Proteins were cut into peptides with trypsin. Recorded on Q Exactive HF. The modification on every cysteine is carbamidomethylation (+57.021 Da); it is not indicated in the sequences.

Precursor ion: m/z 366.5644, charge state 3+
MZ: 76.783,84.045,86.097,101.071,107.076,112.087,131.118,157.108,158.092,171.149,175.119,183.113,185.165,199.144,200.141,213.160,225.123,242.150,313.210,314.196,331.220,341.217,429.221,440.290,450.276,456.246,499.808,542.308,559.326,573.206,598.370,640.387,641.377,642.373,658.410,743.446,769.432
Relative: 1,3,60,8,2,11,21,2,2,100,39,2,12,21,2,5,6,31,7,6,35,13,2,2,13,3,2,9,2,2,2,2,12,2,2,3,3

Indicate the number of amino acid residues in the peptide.
A total of 9 residues.

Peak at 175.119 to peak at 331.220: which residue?
A difference of 156.101 is observed; it matches arginine (R), residue mass 156.101.

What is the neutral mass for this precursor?
M = (m/z − 1.00728) × 3 = 1096.671 Da.

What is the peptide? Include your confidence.
VVLQVLDRR
Certainty: 0.99

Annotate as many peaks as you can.
84.045 Imm-Q-NH3
86.097 Imm-L/I
101.071 Imm-Q
112.087 Imm-R-NH3
157.108 y1-H2O
158.092 y1-NH3
171.149 a2
175.119 y1
185.165 internal-VL-CO
199.144 b2
213.160 internal-VL
242.150 internal-LQ
313.210 y2-H2O
314.196 y2-NH3
331.220 y2
341.217 internal-VLQ
429.221 y3-NH3
440.290 b4
450.276 y7++
456.246 internal-QVLD
499.808 y8++
542.308 y4-NH3
559.326 y4
640.387 y5-H2O
641.377 y5-NH3
769.432 y6-NH3